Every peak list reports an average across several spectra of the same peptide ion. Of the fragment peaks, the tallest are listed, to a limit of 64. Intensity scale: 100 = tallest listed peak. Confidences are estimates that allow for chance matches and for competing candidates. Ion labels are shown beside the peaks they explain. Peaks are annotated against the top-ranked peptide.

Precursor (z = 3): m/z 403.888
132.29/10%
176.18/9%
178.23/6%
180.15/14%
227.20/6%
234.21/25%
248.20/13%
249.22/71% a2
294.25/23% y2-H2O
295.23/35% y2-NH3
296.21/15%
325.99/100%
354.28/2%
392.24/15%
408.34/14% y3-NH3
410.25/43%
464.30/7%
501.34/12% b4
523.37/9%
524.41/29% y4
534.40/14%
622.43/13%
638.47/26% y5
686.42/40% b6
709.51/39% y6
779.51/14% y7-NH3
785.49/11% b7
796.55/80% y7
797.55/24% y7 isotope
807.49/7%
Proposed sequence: YIHSANVIHR (firm)
Theoretical neutral mass: 1208.6414 Da | Stretches of unproven order: Y1-H3, I8-R10

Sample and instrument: The specimen is from Zea mays. Fragmentation technique: HCD. Low-resolution MS/MS; allow 0.5 m/z on fragment masses.